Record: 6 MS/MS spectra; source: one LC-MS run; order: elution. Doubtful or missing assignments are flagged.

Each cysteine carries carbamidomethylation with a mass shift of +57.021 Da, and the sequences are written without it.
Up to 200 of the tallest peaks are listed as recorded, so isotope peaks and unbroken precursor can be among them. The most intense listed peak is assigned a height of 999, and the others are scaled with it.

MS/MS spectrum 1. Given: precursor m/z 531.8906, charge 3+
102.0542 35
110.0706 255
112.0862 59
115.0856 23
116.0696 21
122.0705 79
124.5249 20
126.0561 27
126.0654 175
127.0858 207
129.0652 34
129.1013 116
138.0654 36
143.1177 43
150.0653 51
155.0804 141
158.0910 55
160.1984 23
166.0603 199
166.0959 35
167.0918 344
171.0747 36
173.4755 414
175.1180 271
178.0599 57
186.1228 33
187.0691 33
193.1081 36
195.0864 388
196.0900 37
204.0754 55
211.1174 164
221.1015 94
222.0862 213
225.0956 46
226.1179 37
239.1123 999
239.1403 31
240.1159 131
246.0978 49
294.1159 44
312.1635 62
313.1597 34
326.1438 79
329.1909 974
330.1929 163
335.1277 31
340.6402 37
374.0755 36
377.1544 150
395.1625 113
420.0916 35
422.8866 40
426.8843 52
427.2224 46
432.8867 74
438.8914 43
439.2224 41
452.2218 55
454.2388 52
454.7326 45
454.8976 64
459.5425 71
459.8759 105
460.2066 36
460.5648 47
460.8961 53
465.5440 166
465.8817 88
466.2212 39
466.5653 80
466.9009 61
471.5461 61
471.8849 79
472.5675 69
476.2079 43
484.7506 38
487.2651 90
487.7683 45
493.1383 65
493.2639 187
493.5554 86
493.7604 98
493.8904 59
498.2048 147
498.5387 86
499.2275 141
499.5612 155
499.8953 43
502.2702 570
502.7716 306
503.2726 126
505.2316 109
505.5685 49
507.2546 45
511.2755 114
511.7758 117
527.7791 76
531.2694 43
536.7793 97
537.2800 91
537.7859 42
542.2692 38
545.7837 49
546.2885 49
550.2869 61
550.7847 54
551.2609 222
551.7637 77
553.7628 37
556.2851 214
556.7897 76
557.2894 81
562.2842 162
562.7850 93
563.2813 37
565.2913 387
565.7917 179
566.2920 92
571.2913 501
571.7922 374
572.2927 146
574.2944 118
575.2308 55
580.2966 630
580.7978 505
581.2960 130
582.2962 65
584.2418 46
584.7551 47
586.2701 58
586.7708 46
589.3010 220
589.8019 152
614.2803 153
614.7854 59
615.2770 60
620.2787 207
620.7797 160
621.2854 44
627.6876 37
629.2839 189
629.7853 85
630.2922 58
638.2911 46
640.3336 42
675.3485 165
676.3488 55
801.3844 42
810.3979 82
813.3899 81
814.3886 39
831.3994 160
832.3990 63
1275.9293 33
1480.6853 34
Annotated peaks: [(110.0706, "Imm-H"), (112.0862, "Imm-R-NH3"), (158.0910, "y1-NH3"), (175.1180, "y1"), (211.1174, "a2"), (221.1015, "b2-H2O"), (239.1123, "b2"), (240.1159, "b2 13C"), (312.1635, "y3-NH3"), (326.1438, "b3"), (329.1909, "y3"), (330.1929, "y3 13C"), (340.6402, "y6²⁺"), (395.1625, "b4-H3PO4"), (493.1383, "b4"), (498.2048, "y13³⁺"), (498.5387, "y13³⁺ 13C"), (499.2275, "precursor-H3PO4³⁺"), (499.5612, "precursor-H3PO4³⁺ 13C"), (499.8953, "precursor-H3PO4³⁺ 13C2"), (502.2702, "y10-H3PO4²⁺"), (502.7716, "y10-H3PO4²⁺ 13C"), (503.2726, "y10-H3PO4²⁺ 13C2"), (551.2609, "y10²⁺"), (551.7637, "y10²⁺ 13C"), (584.2418, "b11-H3PO4²⁺"), (629.2839, "y12-H3PO4²⁺"), (629.7853, "y12-H3PO4²⁺ 13C"), (630.2922, "y12-H3PO4²⁺ 13C2")]
Potential peptides:
#1 THSS(+79.97)PPRAPSS(+79.97)PGR, about even, 55%
#2 THSS(+79.97)PPRAPS(+79.97)SPGR, less likely, 20%
#3 THS(+79.97)SPPRAPSS(+79.97)PGR, less likely, 10%
#4 something unlisted, less likely, 15%

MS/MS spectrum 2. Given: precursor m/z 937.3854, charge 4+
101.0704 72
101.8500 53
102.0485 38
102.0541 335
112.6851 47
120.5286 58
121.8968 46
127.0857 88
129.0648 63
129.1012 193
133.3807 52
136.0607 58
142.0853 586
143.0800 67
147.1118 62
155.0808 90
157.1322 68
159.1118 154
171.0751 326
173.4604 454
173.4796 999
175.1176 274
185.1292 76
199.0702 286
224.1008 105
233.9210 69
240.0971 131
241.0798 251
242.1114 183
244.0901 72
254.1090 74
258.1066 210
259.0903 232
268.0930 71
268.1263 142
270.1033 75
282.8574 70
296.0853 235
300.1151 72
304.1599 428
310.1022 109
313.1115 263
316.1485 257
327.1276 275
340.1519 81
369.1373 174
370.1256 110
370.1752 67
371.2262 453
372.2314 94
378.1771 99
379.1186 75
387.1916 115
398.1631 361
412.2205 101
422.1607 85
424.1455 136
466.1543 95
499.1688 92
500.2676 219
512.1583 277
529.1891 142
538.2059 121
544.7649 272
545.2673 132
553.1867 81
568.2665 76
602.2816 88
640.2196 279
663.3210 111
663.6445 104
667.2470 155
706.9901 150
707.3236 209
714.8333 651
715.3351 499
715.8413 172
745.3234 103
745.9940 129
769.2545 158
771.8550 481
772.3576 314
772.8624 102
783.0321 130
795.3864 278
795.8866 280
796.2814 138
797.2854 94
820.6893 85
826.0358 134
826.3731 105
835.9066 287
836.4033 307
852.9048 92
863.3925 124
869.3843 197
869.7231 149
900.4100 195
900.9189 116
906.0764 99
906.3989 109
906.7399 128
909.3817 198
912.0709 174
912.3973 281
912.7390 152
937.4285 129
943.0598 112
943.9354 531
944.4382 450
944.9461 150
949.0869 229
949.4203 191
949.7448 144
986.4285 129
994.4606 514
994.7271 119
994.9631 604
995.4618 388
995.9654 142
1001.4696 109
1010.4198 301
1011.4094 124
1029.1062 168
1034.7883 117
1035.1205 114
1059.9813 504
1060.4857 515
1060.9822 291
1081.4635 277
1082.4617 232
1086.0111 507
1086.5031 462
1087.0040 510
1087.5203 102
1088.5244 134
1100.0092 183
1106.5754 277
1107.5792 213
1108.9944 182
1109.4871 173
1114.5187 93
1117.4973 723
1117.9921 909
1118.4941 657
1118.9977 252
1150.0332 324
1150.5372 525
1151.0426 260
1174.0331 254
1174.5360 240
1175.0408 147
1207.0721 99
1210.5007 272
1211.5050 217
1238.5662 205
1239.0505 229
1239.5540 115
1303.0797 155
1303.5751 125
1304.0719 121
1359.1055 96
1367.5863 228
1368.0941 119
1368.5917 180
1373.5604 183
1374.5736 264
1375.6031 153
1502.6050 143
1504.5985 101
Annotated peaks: [(101.0704, "Imm-Q"), (102.0541, "a1"), (175.1176, "y1"), (199.0702, "b2-H3PO4"), (304.1599, "y2"), (544.7649, "y8²⁺"), (545.2673, "y8²⁺ 13C"), (602.2816, "y9²⁺"), (663.3210, "y16³⁺"), (706.9901, "y17³⁺"), (707.3236, "y17³⁺ 13C"), (714.8333, "y11²⁺"), (715.3351, "y11²⁺ 13C"), (715.8413, "y11²⁺ 13C2"), (745.3234, "y18³⁺"), (771.8550, "y12²⁺"), (772.3576, "y12²⁺ 13C"), (772.8624, "y12²⁺ 13C2"), (783.0321, "y19³⁺"), (826.0358, "y20³⁺"), (826.3731, "y20³⁺ 13C"), (835.9066, "y13²⁺"), (836.4033, "y13²⁺ 13C"), (900.4100, "y14²⁺"), (900.9189, "y14²⁺ 13C"), (912.0709, "y22³⁺"), (912.3973, "y22³⁺ 13C"), (912.7390, "y22³⁺ 13C2"), (943.9354, "y15²⁺"), (944.4382, "y15²⁺ 13C"), (944.9461, "y15²⁺ 13C2"), (994.4606, "y16²⁺"), (994.9631, "y16²⁺ 13C"), (995.4618, "y16²⁺ 13C2"), (995.9654, "y16²⁺ 13C3"), (1059.9813, "y17²⁺"), (1060.4857, "y17²⁺ 13C"), (1060.9822, "y17²⁺ 13C2"), (1088.5244, "y8"), (1108.9944, "y18-NH3²⁺"), (1109.4871, "y18-NH3²⁺ 13C"), (1117.4973, "y18²⁺"), (1117.9921, "y18²⁺ 13C"), (1118.4941, "y18²⁺ 13C2"), (1118.9977, "y18²⁺ 13C3"), (1174.0331, "y19²⁺"), (1174.5360, "y19²⁺ 13C"), (1175.0408, "y19²⁺ 13C2"), (1238.5662, "y20²⁺"), (1303.0797, "y21²⁺"), (1303.5751, "y21²⁺ 13C"), (1304.0719, "y21²⁺ 13C2"), (1359.1055, "y22-NH3²⁺"), (1367.5863, "y22²⁺"), (1368.0941, "y22²⁺ 13C"), (1368.5917, "y22²⁺ 13C2")]
Potential peptides:
#1 ES(+79.97)ESDQEQEEEIDMTSEKNPQDEQERIEER, about even, 60%
#2 ESES(+79.97)DQEQEEEIDMTSEKNPQDEQERIEER, about even, 40%

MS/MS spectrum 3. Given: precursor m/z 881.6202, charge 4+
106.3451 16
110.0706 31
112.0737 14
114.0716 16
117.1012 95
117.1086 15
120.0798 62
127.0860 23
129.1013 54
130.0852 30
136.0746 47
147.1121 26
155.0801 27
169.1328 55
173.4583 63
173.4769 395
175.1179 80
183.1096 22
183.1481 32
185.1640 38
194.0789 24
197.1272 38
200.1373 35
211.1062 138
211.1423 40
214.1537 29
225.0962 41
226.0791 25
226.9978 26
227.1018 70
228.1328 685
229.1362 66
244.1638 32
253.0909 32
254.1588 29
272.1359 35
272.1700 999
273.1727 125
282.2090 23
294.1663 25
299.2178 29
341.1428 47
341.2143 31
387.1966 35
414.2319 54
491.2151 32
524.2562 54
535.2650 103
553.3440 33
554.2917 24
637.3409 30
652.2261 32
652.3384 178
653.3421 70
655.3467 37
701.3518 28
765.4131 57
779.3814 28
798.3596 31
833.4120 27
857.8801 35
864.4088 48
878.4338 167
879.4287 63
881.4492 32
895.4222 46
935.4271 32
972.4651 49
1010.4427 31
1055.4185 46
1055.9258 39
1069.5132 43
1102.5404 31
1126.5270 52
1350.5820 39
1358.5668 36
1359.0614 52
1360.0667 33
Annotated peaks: [(110.0706, "Imm-H"), (136.0746, "Imm-Y"), (169.1328, "int(PV-CO)"), (175.1179, "y1"), (183.1481, "int(IP-CO)"), (197.1272, "int(PV)"), (200.1373, "a2"), (211.1062, "b2-NH3"), (211.1423, "int(IP)"), (225.0962, "int(HD-CO)"), (227.1018, "int(PE)"), (228.1328, "b2"), (229.1362, "b2 13C"), (253.0909, "int(HD)"), (254.1588, "y2-H2O"), (272.1700, "y2"), (273.1727, "y2 13C"), (341.2143, "b3"), (387.1966, "y3"), (524.2562, "y4"), (637.3409, "y5"), (895.4222, "y7"), (1010.4427, "y8")]
Potential peptides:
#1 VQIPVS(+79.97)RPDPEPVS(+79.97)DNEEDSYDEEIHDPR, less likely, 30%
#2 VQIPVS(+79.97)RPDPEPVSDNEEDS(+79.97)YDEEIHDPR, less likely, 30%
#3 VQIPVSRPDPEPVS(+79.97)DNEEDS(+79.97)YDEEIHDPR, less likely, 15%
#4 something unlisted, less likely, 25%

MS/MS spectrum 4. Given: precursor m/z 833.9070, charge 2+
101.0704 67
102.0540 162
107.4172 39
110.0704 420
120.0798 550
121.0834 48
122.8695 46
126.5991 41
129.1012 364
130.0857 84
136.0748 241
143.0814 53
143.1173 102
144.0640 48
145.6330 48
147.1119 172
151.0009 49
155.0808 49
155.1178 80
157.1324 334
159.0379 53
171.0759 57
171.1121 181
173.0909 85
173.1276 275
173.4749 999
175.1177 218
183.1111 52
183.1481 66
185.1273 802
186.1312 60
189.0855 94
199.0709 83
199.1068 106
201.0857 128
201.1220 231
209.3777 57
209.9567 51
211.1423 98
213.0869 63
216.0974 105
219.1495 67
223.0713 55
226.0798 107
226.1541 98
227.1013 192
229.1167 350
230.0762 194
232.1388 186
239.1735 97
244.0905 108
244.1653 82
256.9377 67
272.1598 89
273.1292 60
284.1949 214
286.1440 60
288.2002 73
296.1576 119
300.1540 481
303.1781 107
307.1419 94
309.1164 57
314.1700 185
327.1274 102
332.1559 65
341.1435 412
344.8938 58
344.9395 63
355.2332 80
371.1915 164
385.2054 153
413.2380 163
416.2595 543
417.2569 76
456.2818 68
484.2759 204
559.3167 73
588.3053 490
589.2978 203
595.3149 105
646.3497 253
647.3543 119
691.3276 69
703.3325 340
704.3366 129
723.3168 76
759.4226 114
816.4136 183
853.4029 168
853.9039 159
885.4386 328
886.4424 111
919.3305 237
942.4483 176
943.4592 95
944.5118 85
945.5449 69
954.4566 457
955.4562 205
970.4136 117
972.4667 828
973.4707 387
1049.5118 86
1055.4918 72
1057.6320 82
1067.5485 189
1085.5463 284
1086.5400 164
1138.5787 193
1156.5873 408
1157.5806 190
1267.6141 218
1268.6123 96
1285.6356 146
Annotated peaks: [(102.0540, "Imm-E"), (157.1324, "a2"), (175.1177, "y1"), (185.1273, "b2"), (186.1312, "b2 13C"), (232.1388, "y2"), (272.1598, "int(ALS)"), (284.1949, "b3"), (296.1576, "int(EAL-H2O)"), (300.1540, "int(AVE)"), (303.1781, "y3"), (314.1700, "int(EAL)"), (371.1915, "int(AVEA)"), (413.2380, "b4"), (416.2595, "y4"), (456.2818, "a5"), (484.2759, "b5"), (588.3053, "y6"), (703.3325, "y7"), (704.3366, "y7 13C"), (816.4136, "y8"), (885.4386, "y9-H3PO4"), (886.4424, "y9-H3PO4 13C"), (972.4667, "y10-H3PO4"), (973.4707, "y10-H3PO4 13C"), (1085.5463, "y11-H3PO4"), (1086.5400, "y11-H3PO4 13C"), (1156.5873, "y12-H3PO4"), (1157.5806, "y12-H3PO4 13C"), (1285.6356, "y13-H3PO4")]
Potential peptides:
#1 LAVEALSS(+79.97)LDGDLAGR, highly likely, 95%
#2 LAVEALS(+79.97)SLDGDLAGR, less likely, 5%
Theoretical neutral mass: 1665.7975 Da | Precursor mass error: +1.2 ppm

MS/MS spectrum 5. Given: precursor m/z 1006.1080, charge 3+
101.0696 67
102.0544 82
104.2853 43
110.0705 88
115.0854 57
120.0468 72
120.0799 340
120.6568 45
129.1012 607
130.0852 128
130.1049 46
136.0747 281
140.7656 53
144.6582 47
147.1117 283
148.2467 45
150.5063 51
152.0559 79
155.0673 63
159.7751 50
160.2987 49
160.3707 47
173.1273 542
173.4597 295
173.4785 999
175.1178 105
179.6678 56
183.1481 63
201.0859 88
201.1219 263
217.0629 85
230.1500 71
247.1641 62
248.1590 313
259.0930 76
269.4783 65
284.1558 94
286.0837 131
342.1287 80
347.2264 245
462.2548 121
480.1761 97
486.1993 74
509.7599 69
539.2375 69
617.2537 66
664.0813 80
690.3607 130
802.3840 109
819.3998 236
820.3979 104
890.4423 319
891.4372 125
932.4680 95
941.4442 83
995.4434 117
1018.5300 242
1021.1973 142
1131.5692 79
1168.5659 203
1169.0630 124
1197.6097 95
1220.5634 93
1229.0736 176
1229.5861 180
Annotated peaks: [(102.0544, "Imm-E"), (120.0799, "Imm-F"), (129.1012, "y1-H2O"), (130.0852, "y1-NH3"), (130.1049, "y1-H2O 13C"), (147.1117, "y1"), (173.1273, "a2"), (201.1219, "b2"), (230.1500, "y2-H2O"), (248.1590, "y2"), (284.1558, "b3-CH4SO"), (342.1287, "int(PED)"), (347.2264, "y3"), (462.2548, "y4"), (690.3607, "y6"), (802.3840, "y7-NH3"), (819.3998, "y7"), (820.3979, "y7 13C"), (890.4423, "y8"), (932.4680, "y16-NH3²⁺"), (1018.5300, "y9")]
Potential peptides:
#1 SLM(+15.99)S(+79.97)S(+79.97)PEDLTKDFEELKAEEVDVTK, about even, 60%
#2 SLM(+15.99)SS(+79.97)PEDLT(+79.97)KDFEELKAEEVDVTK, less likely, 20%
#3 SLM(+15.99)S(+79.97)SPEDLT(+79.97)KDFEELKAEEVDVTK, less likely, 5%
#4 something unlisted, less likely, 15%

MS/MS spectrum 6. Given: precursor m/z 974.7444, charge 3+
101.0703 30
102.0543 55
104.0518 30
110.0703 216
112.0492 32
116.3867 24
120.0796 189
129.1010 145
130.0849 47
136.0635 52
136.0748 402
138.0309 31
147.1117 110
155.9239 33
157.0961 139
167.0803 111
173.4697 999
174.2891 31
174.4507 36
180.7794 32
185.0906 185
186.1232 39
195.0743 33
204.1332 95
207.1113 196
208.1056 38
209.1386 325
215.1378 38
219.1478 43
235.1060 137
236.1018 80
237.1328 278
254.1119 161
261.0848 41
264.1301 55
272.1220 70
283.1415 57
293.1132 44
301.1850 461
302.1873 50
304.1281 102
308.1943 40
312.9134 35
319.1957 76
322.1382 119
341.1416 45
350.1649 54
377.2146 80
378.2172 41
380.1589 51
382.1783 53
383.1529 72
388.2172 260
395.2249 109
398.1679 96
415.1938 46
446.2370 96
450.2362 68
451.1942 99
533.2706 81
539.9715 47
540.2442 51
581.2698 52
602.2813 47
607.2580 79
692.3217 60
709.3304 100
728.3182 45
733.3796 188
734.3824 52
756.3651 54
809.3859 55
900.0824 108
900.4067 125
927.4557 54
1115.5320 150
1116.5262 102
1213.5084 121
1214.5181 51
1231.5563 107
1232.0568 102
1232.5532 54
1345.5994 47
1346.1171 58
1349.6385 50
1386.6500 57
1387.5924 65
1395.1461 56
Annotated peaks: [(102.0543, "Imm-E"), (120.0796, "Imm-F"), (129.1010, "y1-H2O"), (130.0849, "y1-NH3"), (136.0748, "Imm-Y"), (147.1117, "y1"), (186.1232, "y2-H2O"), (204.1332, "y2"), (207.1113, "a2"), (235.1060, "b2"), (254.1119, "int(SSP-H2O)"), (272.1220, "int(SSP)"), (301.1850, "y3"), (302.1873, "y3 13C"), (304.1281, "b3-H2O"), (308.1943, "int(PPL)"), (322.1382, "b3"), (380.1589, "int(SYF-H2O)"), (388.2172, "y4"), (395.2249, "int(SPPL)"), (398.1679, "int(SYF)"), (607.2580, "y11²⁺"), (733.3796, "y7"), (734.3824, "y7 13C"), (1115.5320, "y11-H3PO4"), (1116.5262, "y11-H3PO4 13C"), (1213.5084, "y11"), (1214.5181, "y11 13C"), (1386.6500, "y14-H3PO4")]
Potential peptides:
#1 AYSYFASSSPPLS(+79.97)PSSPSES(+79.97)PTFSPGK, less likely, 25%
#2 AYSYFASSS(+79.97)PPLSPSSPSES(+79.97)PTFSPGK, less likely, 25%
#3 AYSYFAS(+79.97)SSPPLSPSSPSES(+79.97)PTFSPGK, less likely, 10%
#4 AYSYFASS(+79.97)SPPLSPSSPSES(+79.97)PTFSPGK, less likely, 10%
#5 something unlisted, less likely, 30%

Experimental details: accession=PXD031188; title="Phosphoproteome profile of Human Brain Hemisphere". The sample analysed here came from Homo sapiens. Recorded for this sample: material: brain, frontal cortex; hemisphere: right; extract: TiO2 phosphopeptide enrichment. The digestion used trypsin. Acquisition details: instrument Orbitrap Fusion, fragmentation HCD.